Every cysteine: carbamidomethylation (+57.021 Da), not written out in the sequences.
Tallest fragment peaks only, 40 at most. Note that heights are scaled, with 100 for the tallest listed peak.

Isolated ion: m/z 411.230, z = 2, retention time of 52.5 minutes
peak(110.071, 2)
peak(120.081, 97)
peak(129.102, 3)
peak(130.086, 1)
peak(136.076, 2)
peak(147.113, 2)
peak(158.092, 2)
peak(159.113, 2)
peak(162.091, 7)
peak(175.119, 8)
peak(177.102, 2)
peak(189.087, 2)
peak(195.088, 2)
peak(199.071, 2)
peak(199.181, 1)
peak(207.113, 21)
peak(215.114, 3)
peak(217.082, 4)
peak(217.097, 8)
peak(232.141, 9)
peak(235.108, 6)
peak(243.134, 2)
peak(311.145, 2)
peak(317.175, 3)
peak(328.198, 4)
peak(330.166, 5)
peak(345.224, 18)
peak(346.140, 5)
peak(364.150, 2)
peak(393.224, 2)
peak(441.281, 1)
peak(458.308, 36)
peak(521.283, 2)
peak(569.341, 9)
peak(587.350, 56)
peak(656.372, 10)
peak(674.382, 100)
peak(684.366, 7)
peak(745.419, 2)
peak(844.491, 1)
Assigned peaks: 120.081 (immonium F); 158.092 (y(1)-NH3); 175.119 (y(1)); 189.087 (internal-SE-CO); 199.071 (internal-SE-H2O); 207.113 (a(2)); 215.114 (y(2)-NH3); 217.082 (internal-SE); 217.097 (b(2)-H2O); 232.141 (y(2)); 235.108 (b(2)); 243.134 (internal-EL); 328.198 (y(3)-NH3); 330.166 (internal-SEL); 345.224 (y(3)); 346.140 (b(3)-H2O); 364.150 (b(3)); 441.281 (y(4)-NH3); 458.308 (y(4)); 569.341 (y(5)-H2O); 587.350 (y(5)); 656.372 (y(6)-H2O); 674.382 (y(6))
Best match: FSELLGR
Posterior probability: 98%
PTMs: none
Molecular formula: C37H60N10O11
Matched intensity: 90%
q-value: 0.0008
Neutral mass: 820.445 Da
Stretches of unproven order: none

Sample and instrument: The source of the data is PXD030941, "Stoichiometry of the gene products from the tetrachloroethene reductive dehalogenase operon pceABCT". Enzyme used for proteolysis: trypsin. Measurements were performed with Orbitrap Exploris 480 as the instrument.